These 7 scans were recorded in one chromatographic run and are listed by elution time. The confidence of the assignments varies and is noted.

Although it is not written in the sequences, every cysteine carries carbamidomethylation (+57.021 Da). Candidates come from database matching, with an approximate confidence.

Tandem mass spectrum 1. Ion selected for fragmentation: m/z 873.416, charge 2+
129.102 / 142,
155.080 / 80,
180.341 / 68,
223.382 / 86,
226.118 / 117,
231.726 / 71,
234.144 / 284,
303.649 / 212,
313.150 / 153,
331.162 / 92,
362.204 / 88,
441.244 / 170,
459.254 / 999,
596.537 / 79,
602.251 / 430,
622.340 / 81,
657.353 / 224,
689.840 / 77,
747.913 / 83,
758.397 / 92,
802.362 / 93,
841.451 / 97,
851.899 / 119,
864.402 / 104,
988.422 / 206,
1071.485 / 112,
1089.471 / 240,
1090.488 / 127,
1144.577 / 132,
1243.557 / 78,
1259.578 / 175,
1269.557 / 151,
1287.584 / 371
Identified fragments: 129.102 [y1-H2O] | 155.080 [int(PG)] | 226.118 [int(PGA)] | 234.144 [y2] | 313.150 [int(PGAS)] | 362.204 [y4] | 441.244 [y5-H2O] | 459.254 [y5] | 602.251 [b6] | 657.353 [y7] | 758.397 [y8] | 802.362 [b8] | 864.402 [prec-H2O++] | 988.422 [b10] | 1089.471 [b11] | 1144.577 [y12] | 1259.578 [a13] | 1269.557 [b13-H2O] | 1287.584 [b13]
Candidate sequences:
* TDRGGDSIGETPTPGASK	0.90
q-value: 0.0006; Precursor neutral mass: 1744.817 Da; Residues whose order the peaks leave open: T1-D6, S7-I8, G9-E10, P12-T13, G15-A16, S17-K18

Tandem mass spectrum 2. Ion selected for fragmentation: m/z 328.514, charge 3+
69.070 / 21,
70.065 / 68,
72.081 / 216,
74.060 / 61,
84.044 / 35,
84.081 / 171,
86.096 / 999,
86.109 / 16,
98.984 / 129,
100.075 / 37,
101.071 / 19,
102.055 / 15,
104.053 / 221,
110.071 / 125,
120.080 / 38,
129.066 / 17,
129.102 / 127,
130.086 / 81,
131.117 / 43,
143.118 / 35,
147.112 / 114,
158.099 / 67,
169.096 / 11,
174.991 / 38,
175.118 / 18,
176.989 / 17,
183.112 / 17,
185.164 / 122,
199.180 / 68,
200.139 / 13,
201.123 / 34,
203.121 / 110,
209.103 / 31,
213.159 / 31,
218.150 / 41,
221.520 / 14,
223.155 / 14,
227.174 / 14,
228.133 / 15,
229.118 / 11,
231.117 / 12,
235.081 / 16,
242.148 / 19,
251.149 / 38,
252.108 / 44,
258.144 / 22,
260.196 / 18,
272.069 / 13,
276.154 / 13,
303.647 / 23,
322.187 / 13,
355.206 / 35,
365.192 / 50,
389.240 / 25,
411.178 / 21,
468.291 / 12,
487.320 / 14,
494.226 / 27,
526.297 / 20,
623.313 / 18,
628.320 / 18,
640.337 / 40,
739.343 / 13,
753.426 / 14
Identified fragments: 72.081 [immonium V] | 74.060 [y1++] | 84.044 [immonium E-H2O] | 84.081 [immonium K-NH3] | 86.096 [immonium L/I] | 102.055 [immonium E] | 104.053 [immonium M] | 110.071 [immonium H] | 129.102 [y1-H2O] | 130.086 [y1-NH3] | 147.112 [y1] | 185.164 [int(VI-CO)] | 200.139 [int(IN-CO)] | 203.121 [a2] | 213.159 [int(VI)] | 223.155 [int(HL-CO)] | 228.133 [int(IN)] | 231.117 [b2] | 251.149 [int(HL)] | 252.108 [int(NH)] | 258.144 [y2-H2O] | 276.154 [y2] | 365.192 [int(INH)] | 389.240 [y3] | 526.297 [y4] | 623.313 [y5-NH3] | 640.337 [y5] | 753.426 [y6]
Candidate sequences:
* MVINHLEK	0.99
Precursor neutral mass: 982.520 Da; Residues whose order the peaks leave open: M1-V2

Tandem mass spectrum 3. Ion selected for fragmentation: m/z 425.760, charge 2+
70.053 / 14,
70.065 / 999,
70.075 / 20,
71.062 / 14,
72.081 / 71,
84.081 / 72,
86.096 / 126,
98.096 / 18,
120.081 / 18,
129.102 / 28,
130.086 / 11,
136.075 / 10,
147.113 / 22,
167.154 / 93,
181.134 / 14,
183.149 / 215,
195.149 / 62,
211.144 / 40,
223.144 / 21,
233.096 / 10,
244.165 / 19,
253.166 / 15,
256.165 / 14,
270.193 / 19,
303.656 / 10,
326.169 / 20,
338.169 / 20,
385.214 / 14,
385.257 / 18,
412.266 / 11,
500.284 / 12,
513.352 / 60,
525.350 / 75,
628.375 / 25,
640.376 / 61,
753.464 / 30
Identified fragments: 70.065 [immonium P] | 84.081 [immonium K-NH3] | 86.096 [immonium L/I] | 129.102 [y1-H2O] | 130.086 [y1-NH3] | 147.113 [y1] | 183.149 [a2] | 211.144 [b2] | 412.266 [y3] | 640.376 [y5] | 753.464 [y6]
Candidate sequences:
* PILDHKK	0.45
* IPDHLKK	0.05
Another sequence also explains some of the peaks.
Precursor neutral mass: 849.505 Da

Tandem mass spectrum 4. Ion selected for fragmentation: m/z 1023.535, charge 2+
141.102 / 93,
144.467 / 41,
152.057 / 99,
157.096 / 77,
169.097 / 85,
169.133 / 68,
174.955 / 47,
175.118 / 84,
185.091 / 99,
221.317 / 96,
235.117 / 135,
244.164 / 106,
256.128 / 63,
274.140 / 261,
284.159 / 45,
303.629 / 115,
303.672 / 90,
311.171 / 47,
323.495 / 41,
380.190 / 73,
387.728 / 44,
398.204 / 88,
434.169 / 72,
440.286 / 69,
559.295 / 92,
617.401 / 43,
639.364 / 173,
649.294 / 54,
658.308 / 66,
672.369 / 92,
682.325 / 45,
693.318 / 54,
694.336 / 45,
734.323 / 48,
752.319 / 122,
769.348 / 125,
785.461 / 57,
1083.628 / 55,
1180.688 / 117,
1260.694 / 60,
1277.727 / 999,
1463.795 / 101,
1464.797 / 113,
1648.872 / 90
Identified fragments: 157.096 [a2] | 175.118 [y1] | 185.091 [b2] | 284.159 [b3] | 311.171 [int(PVN)] | 380.190 [b4-H2O] | 398.204 [b4] | 559.295 [y4] | 639.364 [y11++] | 672.369 [y5] | 752.319 [b9-NH3] | 769.348 [b9] | 785.461 [y6] | 1083.628 [y9] | 1180.688 [y10] | 1260.694 [y11-NH3] | 1277.727 [y11] | 1463.795 [y13] | 1464.797 [y13 13C] | 1648.872 [y16]
Candidate sequences:
* SPVNGGAGEPPGQLLLQQQR	0.99
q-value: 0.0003; Precursor neutral mass: 2045.055 Da; Residues whose order the peaks leave open: S1-P2, G5-A7, G8-E9, G12-L14

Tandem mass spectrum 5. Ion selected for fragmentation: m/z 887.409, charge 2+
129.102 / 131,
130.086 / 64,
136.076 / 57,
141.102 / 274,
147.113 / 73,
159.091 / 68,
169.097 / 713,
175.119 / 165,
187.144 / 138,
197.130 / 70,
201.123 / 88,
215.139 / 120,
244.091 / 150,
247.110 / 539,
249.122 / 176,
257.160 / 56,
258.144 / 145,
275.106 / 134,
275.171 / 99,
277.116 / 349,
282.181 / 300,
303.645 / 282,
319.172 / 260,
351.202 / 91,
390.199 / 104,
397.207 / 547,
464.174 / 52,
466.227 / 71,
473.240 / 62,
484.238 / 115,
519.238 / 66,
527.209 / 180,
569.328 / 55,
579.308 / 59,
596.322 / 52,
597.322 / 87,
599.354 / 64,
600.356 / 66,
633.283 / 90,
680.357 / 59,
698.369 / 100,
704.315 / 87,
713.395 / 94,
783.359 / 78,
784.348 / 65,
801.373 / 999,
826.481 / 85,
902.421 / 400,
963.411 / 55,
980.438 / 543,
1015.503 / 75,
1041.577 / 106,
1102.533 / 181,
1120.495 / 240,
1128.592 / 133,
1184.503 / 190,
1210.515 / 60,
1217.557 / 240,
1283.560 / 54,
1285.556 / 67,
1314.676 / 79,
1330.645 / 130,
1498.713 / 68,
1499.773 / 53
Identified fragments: 175.119 [y1] | 249.122 [a2] | 277.116 [b2] | 319.172 [y3] | 390.199 [b3] | 473.240 [b4-H2O] | 633.283 [y13-H2O++] | 963.411 [y10-NH3] | 980.438 [y10] | 1120.495 [y12-CH4SO] | 1184.503 [y12] | 1283.560 [y13]
Candidate sequences:
* FEITVGM(+15.99)PFSSGADGSR	0.90
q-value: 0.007; Precursor neutral mass: 1772.803 Da; Residues whose order the peaks leave open: F1-E2, G6-M7, P8-D14, G15-S16

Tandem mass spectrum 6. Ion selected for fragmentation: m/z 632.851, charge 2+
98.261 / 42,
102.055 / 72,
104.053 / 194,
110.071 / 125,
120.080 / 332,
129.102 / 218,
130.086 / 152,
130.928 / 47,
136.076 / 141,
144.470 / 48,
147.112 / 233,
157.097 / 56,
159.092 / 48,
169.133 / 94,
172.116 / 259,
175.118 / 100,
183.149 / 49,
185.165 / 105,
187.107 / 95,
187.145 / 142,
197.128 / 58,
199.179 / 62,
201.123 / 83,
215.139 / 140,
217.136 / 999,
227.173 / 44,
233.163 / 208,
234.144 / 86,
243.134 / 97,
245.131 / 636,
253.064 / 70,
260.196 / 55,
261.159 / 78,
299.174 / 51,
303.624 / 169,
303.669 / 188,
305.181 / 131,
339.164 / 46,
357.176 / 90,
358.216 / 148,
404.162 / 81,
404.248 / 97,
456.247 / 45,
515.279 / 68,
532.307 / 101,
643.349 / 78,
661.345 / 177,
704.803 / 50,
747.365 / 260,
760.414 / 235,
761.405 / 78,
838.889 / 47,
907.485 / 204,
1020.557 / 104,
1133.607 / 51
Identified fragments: 102.055 [immonium E] | 104.053 [immonium M] | 120.080 [immonium F] | 129.102 [y1-H2O] | 130.086 [y1-NH3] | 147.112 [y1] | 199.179 [int(LL-CO)] | 217.136 [a2] | 227.173 [int(LL)] | 233.163 [int(LF-CO)] | 234.144 [y2] | 245.131 [b2] | 261.159 [int(LF)] | 305.181 [y3] | 339.164 [int(VEQ-H2O)] | 357.176 [int(VEQ)] | 358.216 [b3] | 404.248 [y4] | 456.247 [int(VEQV)] | 515.279 [y5-NH3] | 532.307 [y5] | 661.345 [y6] | 760.414 [y7] | 907.485 [y8]
Candidate sequences:
* MLLFVEQVASK	0.99
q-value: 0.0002; Precursor neutral mass: 1263.687 Da; Residues whose order the peaks leave open: M1-L2

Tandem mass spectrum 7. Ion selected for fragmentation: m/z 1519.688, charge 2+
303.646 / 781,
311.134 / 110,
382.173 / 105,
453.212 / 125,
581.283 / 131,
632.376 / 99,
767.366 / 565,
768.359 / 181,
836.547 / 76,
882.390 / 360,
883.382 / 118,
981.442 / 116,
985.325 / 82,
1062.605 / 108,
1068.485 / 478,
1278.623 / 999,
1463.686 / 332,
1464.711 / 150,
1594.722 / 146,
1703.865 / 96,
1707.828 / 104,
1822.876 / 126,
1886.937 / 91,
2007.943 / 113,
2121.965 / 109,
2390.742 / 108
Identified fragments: 311.134 [b3-H2O] | 382.173 [b4-H2O] | 453.212 [b5-H2O] | 581.283 [y4] | 767.366 [y5] | 882.390 [y6] | 981.442 [y7] | 1068.485 [y8] | 1278.623 [y10] | 1463.686 [y12] | 1594.722 [y13] | 1707.828 [y14] | 1822.876 [y15] | 2007.943 [y17] | 2121.965 [y18]
Candidate sequences:
* EAQAAM(+15.99)EGLNGQDLMGQPISVDWCFVR	0.90
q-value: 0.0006; Precursor neutral mass: 3037.361 Da; Residues whose order the peaks leave open: E1-L9, G11-Q12, G16-Q17, P18-I19, C24-R27

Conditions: Organisms in this study: Caenorhabditis elegans and Homo sapiens. The study examines how metazoan cells clear proteins made by stop codon readthrough into the 3′UTR, involving the BAG6 chaperone complex and the ribosome collision sensor GCN1. Proteomics covers affinity pull-downs (GFP-Trap interactome and mRNA pull-down of a YFP reporter) from C. elegans and samples from human HEK293 cells. Protease used: trypsin. The peptide ions were fragmented by HCD; the mass spectrometer was Q Exactive HF.